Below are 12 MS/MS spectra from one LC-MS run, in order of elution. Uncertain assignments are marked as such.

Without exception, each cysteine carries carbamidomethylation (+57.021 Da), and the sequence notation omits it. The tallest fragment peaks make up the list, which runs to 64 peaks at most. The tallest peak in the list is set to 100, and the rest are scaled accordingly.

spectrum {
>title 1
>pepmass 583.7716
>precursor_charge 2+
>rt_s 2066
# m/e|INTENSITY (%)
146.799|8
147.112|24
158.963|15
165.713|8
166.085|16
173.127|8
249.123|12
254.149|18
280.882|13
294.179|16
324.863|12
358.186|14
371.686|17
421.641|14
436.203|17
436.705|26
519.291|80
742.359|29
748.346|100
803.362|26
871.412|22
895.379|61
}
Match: ATVM(+15.99)SEADAQK (90%)
Error: +0.1 ppm; Protein match: Protein glutaminase domain-containing protein (B9G79_05030, A0A1Z3N6B2); Position in protein: 75-85
Fragment matches:
ion	m/z
y1	147.112
y7	748.346
y8	895.379
b3-H2O	254.149

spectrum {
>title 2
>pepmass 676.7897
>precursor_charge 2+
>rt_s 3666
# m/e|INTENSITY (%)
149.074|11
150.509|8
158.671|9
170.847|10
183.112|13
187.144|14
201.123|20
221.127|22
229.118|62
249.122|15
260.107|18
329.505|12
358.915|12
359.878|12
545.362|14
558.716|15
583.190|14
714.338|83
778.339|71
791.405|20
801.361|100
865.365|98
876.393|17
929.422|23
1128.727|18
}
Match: IDMQSPNMNM(+15.99)R (50%); or IDMQSPNM(+15.99)NMR (40%)
The peaks do not settle the modification site.
Protein match: Glutamine--tRNA ligase (glnS, A0A1Z3N9S1); Position in protein: 181-191
Fragment matches under the best match:
ion	m/z
y6	778.339
y7	865.365
b2	229.118
y6-CH4SO	714.338
y8-CH4SO	929.422
a2	201.123

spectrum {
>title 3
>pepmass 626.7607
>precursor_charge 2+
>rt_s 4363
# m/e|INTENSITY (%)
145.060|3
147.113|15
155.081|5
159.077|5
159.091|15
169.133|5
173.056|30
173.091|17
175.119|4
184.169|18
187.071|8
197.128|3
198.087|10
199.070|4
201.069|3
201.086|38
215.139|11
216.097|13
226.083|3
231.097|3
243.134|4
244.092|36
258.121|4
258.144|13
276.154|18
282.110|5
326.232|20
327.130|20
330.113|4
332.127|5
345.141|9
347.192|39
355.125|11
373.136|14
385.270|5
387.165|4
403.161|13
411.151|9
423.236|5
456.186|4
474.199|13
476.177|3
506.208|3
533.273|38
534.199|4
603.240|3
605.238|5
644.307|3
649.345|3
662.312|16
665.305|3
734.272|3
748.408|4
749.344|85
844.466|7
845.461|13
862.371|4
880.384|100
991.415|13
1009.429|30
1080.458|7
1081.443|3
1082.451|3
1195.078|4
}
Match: GDAEMSEWAEK (99%)
Error: -0.7 ppm; Protein match: FecR protein domain-containing protein (B9G79_07185, A0A1Z3N7B9); Position in protein: 697-707
Fragment matches:
ion	m/z
y1	147.113
y2	276.154
y3	347.192
y4	533.273
y5	662.312
y6	749.344
y7	880.384
y8	1009.429
y9	1080.458
b2	173.056
b3	244.092
b4	373.136
y2-H2O	258.144
y5-H2O	644.307
y7-H2O	862.371
y8-H2O	991.415
b3-H2O	226.083
b4-H2O	355.125
a2	145.060
a3	216.097
a4	345.141
internal DA-CO	159.077
internal AE-CO	173.091
internal DA	187.071
internal AE	201.086
internal WA	258.121
internal AEM	332.127
internal EWA	387.165
internal SEW	403.161
internal SEWA	474.199
internal MSEW	534.199
Imm-W	159.091

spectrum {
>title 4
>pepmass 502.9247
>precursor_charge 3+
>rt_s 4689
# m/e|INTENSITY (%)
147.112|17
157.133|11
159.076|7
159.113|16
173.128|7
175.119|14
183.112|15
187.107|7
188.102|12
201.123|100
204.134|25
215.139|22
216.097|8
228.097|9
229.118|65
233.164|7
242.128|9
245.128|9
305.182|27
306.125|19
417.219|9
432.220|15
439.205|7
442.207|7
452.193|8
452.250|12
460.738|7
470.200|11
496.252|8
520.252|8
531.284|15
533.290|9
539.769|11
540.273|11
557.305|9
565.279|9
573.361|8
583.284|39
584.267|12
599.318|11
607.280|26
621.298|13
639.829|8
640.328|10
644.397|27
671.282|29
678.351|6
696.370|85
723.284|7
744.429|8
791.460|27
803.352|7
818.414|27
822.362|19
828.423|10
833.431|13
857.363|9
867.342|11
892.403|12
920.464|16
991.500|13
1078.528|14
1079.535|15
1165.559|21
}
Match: VEISSASHPFFTGK (99%)
Error: +0.5 ppm; Protein match: Large ribosomal subunit protein bL31B (rpmE2, Q6MRL0); Position in protein: 48-61
Fragment matches:
ion	m/z
y1	147.112
y2	204.134
y3	305.182
y4	452.250
y5	599.318
y6	696.370
y7	833.431
y7 2+	417.219
y8	920.464
y8 2+	460.738
y9	991.500
y9 2+	496.252
y10	1078.528
y10 2+	539.769
y11	1165.559
y11 2+	583.284
y12 2+	639.829
b2	229.118
y2-NH3	187.107
a2	201.123
internal SA	159.076
internal PF	245.128
y10 2+ isotope	540.273
y12 2+ isotope	640.328
y10 isotope	1079.535

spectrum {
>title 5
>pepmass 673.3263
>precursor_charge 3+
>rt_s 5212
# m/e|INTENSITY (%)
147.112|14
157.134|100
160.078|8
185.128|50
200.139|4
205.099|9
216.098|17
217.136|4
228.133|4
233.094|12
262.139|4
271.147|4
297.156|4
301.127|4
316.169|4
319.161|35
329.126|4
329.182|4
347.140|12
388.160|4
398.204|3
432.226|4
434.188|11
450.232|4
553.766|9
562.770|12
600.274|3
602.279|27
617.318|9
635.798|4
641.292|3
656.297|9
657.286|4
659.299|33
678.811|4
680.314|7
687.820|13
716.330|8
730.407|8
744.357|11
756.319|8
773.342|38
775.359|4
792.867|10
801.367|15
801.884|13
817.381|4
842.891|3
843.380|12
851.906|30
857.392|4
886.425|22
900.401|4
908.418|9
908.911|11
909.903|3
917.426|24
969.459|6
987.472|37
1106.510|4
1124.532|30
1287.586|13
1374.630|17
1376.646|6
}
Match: ALMTNLSYHTLNGPADGDK (99%)
Error: -0.2 ppm; Protein match: Porin (Bd0459, Q6MQK7); Position in protein: 202-220
Fragment matches:
ion	m/z
y1	147.112
y2	262.139
y3	319.161
y4	434.188
y6	602.279
y7	659.299
y8	773.342
y9	886.425
y10	987.472
y11	1124.532
y11 2+	562.770
y12	1287.586
y13	1374.630
y13 2+	687.820
y14 2+	744.357
y16 2+	851.906
y17 2+	917.426
b2	185.128
b3	316.169
y7-H2O	641.292
y8-NH3	756.319
y10-H2O	969.459
y11-H2O 2+	553.766
y13-H2O 2+	678.811
y15-NH3 2+	792.867
y16-H2O 2+	842.891
y17-H2O 2+	908.418
y17-NH3 2+	908.911
a2	157.134
internal NL-CO	200.139
internal MT-CO	205.099
internal TN	216.098
internal NL	228.133
internal MT	233.094
internal YH	301.127
internal MTN-H2O	329.126
internal TNL	329.182
internal MTN	347.140
internal SYH	388.160

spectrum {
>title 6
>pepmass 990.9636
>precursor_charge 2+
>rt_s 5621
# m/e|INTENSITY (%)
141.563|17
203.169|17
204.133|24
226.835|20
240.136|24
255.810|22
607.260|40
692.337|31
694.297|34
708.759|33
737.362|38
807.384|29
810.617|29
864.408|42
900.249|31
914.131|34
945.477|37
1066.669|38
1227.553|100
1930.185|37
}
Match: QGVQNNLSFEGLSSSNDGK (90%)
Error: -2.9 ppm; Protein match: Phytase-like domain-containing protein (Bd3293, Q6MI76); Position in protein: 164-182
Fragment matches:
ion	m/z
y2	204.133
y6	607.260
y7	694.297
y8	807.384
y9	864.408
y12	1227.553
b7-NH3	737.362

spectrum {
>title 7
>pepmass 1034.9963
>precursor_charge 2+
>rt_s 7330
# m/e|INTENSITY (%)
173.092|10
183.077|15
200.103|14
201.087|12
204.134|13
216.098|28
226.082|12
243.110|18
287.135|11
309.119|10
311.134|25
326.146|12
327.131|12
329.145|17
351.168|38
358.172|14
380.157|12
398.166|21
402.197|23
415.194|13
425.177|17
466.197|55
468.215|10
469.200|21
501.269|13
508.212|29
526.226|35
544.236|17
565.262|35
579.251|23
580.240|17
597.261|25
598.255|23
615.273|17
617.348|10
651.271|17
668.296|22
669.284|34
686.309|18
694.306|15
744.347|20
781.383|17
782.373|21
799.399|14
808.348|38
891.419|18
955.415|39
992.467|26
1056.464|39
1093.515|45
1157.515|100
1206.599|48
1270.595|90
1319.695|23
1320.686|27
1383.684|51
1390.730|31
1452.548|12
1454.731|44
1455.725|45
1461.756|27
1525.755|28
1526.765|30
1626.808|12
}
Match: EAQNTAALLTTFNEVDM(+15.99)GK (99%)
Error: -0.1 ppm; Protein match: Dihydrolipoyllysine-residue succinyltransferase component of 2-oxoglutarate dehydrogenase complex (B9G79_05645, A0A1Z3N6M0); Position in protein: 202-220
Fragment matches:
ion	m/z
y2	204.134
y3	351.168
y4	466.197
y5	565.262
y6	694.306
y7	808.348
y8	955.415
y9	1056.464
y10	1157.515
y11	1270.595
y12	1383.684
y13	1454.731
y14	1525.755
y15	1626.808
b2	201.087
b3	329.145
b5	544.236
b6	615.273
b7	686.309
b8	799.399
y4-CH4SO	402.197
y5-CH4SO	501.269
y7-CH4SO	744.347
y8-CH4SO	891.419
y9-CH4SO	992.467
y10-CH4SO	1093.515
y11-CH4SO	1206.599
y14-CH4SO	1461.756
b2-H2O	183.077
b3-H2O	311.134
b4-H2O	425.177
b5-H2O	526.226
b6-H2O	597.261
b7-H2O	668.296
b7-NH3	669.284
b8-H2O	781.383
b8-NH3	782.373
a2	173.092
internal AQ	200.103
internal NT	216.098
internal QN	243.110
internal NTA	287.135
internal NTAA	358.172
internal AQNT	415.194
y13 isotope	1455.725
y14 isotope	1526.765

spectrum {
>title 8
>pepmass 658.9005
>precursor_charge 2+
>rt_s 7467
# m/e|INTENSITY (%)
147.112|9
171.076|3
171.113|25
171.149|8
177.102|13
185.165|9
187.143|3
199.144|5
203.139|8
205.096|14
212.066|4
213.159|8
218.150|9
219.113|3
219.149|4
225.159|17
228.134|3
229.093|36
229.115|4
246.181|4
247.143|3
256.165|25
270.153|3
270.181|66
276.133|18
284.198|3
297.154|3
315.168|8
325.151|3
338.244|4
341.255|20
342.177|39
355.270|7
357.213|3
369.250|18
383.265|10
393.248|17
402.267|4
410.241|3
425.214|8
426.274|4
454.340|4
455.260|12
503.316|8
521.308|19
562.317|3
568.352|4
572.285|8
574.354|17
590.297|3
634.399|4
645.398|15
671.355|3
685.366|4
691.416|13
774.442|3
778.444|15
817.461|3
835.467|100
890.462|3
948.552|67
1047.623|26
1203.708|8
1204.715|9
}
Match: IGVVLGSGLGAFVK (99%)
Error: +0.1 ppm
Fragment matches:
ion	m/z
y1	147.112
y2	246.181
y3	393.248
y5	521.308
y7	691.416
y8	778.444
y9	835.467
y10	948.552
y11	1047.623
y13	1203.708
b2	171.113
b3	270.181
b4	369.250
y9-H2O	817.461
a4	341.255
internal VV-CO	171.149
internal VL-CO	185.165
internal VV	199.144
internal VL	213.159
internal AF	219.113
internal FV-CO	219.149
internal GLG	228.134
internal FV	247.143
internal GVV	256.165
internal GAF	276.133
internal LGSG	315.168
internal VLGS	357.213
y13 isotope	1204.715

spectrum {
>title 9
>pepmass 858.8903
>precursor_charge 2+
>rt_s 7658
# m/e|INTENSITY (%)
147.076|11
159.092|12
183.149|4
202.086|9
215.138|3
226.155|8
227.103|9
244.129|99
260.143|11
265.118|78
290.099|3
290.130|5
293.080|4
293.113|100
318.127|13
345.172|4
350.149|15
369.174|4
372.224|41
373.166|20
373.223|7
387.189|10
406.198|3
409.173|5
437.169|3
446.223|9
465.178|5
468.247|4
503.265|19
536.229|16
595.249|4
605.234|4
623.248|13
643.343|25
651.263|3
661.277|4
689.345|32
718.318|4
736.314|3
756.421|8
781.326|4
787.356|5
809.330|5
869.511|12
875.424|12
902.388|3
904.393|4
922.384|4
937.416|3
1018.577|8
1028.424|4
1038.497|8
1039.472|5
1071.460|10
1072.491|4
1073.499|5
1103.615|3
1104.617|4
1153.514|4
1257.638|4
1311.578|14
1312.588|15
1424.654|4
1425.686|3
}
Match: YEIGTDYWWMKPQ (99%)
Error: +0.4 ppm; Protein match: Peptide ABC transporter substrate-binding protein (B9G79_16565, A0A1Z3NDN3); Position in protein: 476-488
Fragment matches:
ion	m/z
y1	147.076
y2	244.129
y3	372.224
y4	503.265
y5	689.345
y6	875.424
y8	1153.514
y10	1311.578
y11	1424.654
b2	293.113
b3	406.198
y2-NH3	227.103
b6-H2O	661.277
a2	265.118
internal KP	226.155
internal MK	260.143
internal WM-CO	290.130
internal WM	318.127
internal WW-CO	345.172
internal YW	350.149
internal WW	373.166
internal IGTD	387.189
internal GTDY	437.169
internal WMK	446.223
internal DYW	465.178
internal YWW	536.229
Imm-W	159.092
y10 isotope	1312.588

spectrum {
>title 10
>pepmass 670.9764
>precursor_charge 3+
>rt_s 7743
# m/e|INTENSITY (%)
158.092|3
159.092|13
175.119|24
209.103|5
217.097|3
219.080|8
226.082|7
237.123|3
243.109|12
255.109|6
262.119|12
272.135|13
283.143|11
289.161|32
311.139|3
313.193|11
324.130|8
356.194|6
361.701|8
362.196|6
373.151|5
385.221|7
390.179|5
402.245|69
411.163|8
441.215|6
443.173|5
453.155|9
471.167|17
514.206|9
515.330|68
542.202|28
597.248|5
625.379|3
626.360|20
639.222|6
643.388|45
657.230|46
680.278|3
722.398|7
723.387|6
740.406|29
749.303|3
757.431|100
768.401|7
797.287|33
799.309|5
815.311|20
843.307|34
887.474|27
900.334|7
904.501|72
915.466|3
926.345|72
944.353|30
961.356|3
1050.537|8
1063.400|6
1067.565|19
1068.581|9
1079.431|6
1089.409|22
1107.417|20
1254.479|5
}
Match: DMSHADWTYFNQLLNR (99%)
Error: +1.0 ppm; Protein match: Putative hydrolase (Bd0978, Q6MP85); Position in protein: 123-138
Fragment matches:
ion	m/z
y1	175.119
y2	289.161
y3	402.245
y4	515.330
y5	643.388
y6	757.431
y7	904.501
y8	1067.565
b4	471.167
b5	542.202
b6	657.230
b7	843.307
b8	944.353
b9	1107.417
b10	1254.479
y1-NH3	158.092
y2-NH3	272.135
y3-NH3	385.221
y5-NH3	626.360
y6-NH3	740.406
y7-NH3	887.474
y8-NH3	1050.537
b4-H2O	453.155
b6-H2O	639.222
b8-H2O	926.345
b9-H2O	1089.409
a2	219.080
a4	443.173
a5	514.206
a7	815.311
a9	1079.431
internal HA	209.103
internal NQ	243.109
internal FN	262.119
internal YF-CO	283.143
internal YF	311.139
internal HAD	324.130
internal NQL	356.194
internal ADW	373.151
internal FNQ	390.179
internal SHAD	411.163
Imm-W	159.092

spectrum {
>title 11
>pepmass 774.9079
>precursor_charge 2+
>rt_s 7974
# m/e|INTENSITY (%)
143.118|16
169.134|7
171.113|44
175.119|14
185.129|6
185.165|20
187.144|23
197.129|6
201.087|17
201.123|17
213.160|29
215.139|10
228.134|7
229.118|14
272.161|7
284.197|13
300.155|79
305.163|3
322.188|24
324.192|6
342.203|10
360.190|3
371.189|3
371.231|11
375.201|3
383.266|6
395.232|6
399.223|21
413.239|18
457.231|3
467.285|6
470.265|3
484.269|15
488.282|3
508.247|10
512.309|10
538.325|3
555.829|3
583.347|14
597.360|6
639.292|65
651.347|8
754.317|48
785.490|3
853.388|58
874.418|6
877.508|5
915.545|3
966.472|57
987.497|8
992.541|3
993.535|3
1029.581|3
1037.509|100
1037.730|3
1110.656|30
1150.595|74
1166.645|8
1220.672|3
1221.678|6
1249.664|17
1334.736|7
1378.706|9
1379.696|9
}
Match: VAEVLALVDMGEFR (99%)
Error: -0.3 ppm; Protein match: Spermidine/putrescine ABC transporter ATP-binding protein (B9G79_11665, A0A1Z3N9P7); Position in protein: 112-125
Fragment matches:
ion	m/z
y1	175.119
y2	322.188
y4	508.247
y5	639.292
y6	754.317
y7	853.388
y8	966.472
y9	1037.509
y10	1150.595
y11	1249.664
y12	1378.706
b2	171.113
b3	300.155
b4	399.223
b5	512.309
b6	583.347
y2-NH3	305.163
a2	143.118
a3	272.161
a4	371.231
internal LA	185.129
internal VL-CO	185.165
internal AE	201.087
internal EV-CO	201.123
internal VL	213.160
internal EV	229.118
internal VLA	284.197
internal EVL-H2O	324.192
internal EVL	342.203
internal AEVL	413.239

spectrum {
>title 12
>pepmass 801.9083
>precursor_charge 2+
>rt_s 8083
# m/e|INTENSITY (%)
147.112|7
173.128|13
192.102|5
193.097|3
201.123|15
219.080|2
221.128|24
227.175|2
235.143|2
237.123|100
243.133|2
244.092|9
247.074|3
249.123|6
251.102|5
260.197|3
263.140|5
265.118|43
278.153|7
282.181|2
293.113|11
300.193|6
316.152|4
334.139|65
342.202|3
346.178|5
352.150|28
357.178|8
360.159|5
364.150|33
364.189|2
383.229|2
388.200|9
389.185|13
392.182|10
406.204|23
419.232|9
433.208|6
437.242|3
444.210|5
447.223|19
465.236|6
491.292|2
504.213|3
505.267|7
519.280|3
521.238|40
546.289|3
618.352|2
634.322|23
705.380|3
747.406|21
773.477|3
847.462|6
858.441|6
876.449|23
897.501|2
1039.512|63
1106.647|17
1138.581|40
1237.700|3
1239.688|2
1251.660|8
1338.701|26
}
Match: TYSIVYELIDQMK (99%)
Error: +0.6 ppm; Protein match: Translation initiation factor IF-2 (infB, Q6MMS6); Position in protein: 848-860
Fragment matches:
ion	m/z
y1	147.112
y2	278.153
y4	521.238
y5	634.322
y6	747.406
y7	876.449
y8	1039.512
y9	1138.581
y10	1251.660
y11	1338.701
b2	265.118
b3	352.150
b4	465.236
y3-H2O	388.200
y3-NH3	389.185
y4-NH3	504.213
y7-H2O	858.441
b3-H2O	334.139
b4-H2O	447.223
b5-H2O	546.289
a2	237.123
a4	437.242
internal SI-CO	173.128
internal SI	201.123
internal LI	227.175
internal VY-CO	235.143
internal EL	243.133
internal DQ	244.092
internal YS	251.102
internal VY	263.140
internal SIV-H2O	282.181
internal YE	293.113
internal SIV	300.193
internal LID	342.202
internal YSI-H2O	346.178
internal IDQ	357.178
internal YSI	364.189
internal VYE	392.182
internal IVYE	505.267
internal YELI	519.280

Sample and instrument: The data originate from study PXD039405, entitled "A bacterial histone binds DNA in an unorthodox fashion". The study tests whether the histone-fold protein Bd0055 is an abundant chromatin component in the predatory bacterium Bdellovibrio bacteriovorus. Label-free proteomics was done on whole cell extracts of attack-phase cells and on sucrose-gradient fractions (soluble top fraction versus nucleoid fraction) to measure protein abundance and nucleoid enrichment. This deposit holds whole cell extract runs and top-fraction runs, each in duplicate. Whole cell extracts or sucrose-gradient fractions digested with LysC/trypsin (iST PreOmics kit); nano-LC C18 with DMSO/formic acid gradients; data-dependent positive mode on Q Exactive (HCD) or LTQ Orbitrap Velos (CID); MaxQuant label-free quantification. The proteins were cleaved with trypsin. Fragmentation technique: HCD.